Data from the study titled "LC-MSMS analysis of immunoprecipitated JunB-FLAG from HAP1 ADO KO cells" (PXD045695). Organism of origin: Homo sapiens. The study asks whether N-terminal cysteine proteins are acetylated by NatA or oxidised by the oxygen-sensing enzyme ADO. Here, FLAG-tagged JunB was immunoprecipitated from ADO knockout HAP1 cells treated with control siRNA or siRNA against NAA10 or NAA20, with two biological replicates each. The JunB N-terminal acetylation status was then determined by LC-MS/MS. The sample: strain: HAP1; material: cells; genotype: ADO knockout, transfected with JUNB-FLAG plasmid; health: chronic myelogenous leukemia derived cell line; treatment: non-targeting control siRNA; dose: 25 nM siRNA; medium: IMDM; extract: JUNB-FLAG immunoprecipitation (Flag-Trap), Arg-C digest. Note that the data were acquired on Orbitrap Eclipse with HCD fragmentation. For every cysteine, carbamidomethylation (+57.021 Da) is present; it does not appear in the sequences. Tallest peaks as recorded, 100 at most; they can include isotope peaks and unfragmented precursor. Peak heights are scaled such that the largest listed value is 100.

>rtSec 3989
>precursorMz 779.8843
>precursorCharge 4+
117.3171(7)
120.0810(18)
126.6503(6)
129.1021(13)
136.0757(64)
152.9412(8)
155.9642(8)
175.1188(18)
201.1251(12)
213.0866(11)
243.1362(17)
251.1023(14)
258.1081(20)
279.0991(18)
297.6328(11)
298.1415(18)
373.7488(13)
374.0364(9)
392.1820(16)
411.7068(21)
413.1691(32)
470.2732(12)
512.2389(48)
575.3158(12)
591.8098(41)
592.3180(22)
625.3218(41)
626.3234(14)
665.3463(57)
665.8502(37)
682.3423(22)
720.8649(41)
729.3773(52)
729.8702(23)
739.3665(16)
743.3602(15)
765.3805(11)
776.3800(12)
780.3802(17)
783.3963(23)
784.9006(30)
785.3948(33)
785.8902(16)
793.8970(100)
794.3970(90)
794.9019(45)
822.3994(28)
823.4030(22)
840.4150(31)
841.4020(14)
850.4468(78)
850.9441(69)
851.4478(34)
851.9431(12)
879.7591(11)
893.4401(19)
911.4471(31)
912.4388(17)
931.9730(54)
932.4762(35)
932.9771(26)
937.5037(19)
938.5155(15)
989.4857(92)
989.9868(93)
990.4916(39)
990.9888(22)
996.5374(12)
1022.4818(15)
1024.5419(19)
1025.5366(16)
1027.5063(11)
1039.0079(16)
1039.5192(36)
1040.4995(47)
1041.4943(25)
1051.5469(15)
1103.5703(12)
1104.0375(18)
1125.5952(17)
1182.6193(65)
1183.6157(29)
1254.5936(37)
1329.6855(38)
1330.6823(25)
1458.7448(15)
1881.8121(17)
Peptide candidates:
1. DPAEVLGTGAEVDYLEQFGTSSFKESALR (0.60)
2. PDAEVLGTGAEVDYLEQFGTSSFKESALR (0.35)
Observed mass: 3115.508 Da
Ions assigned, assuming the first:
immonium F 120.08
immonium Y 136.08
y(1)+ 175.12
b(2)+ 213.09
int. LE 243.14
int. DY-CO 251.10
int. EQ 258.11
int. DY 279.10
int. PAE 298.14
int. DYL 392.18
b(4)+ 413.17
b(5)+ 512.24
y(5)+ 575.32
y(11)++ 591.81
b(6)+ 625.32
b(6)+ isotope 626.32
y(12)++ 665.35
y(12)++ isotope 665.85
b(7)+ 682.34
y(13)-NH3++ 720.86
y(13)++ 729.38
b(8)-H2O+ 765.38
b(8)+ 783.40
y(14)-H2O++ 784.90
y(14)-NH3++ 785.39
y(14)-NH3++ isotope 785.89
y(14)++ 793.90
y(14)++ isotope 794.40
y(14)++ 2nd isotope 794.90
b(9)-H2O+ 822.40
b(9)-H2O+ isotope 823.40
b(9)+ 840.42
y(15)++ 850.45
y(15)++ isotope 850.94
y(15)++ 2nd isotope 851.45
y(15)++ 3rd isotope 851.94
b(10)-H2O+ 893.44
b(10)+ 911.45
y(16)++ 931.97
y(16)++ isotope 932.48
y(16)++ 2nd isotope 932.98
y(8)+ 937.50
y(8)+ isotope 938.52
y(17)++ 989.49
y(17)++ isotope 989.99
y(17)++ 2nd isotope 990.49
y(17)++ 3rd isotope 990.99
b(11)-H2O+ 1022.48
y(9)+ 1024.54
y(9)+ isotope 1025.54
y(18)++ 1039.01
b(11)+ 1040.50
b(11)+ isotope 1041.49
y(10)+ 1125.60
y(11)+ 1182.62
y(11)+ isotope 1183.62
b(13)+ 1254.59
y(12)+ 1329.69
y(12)+ isotope 1330.68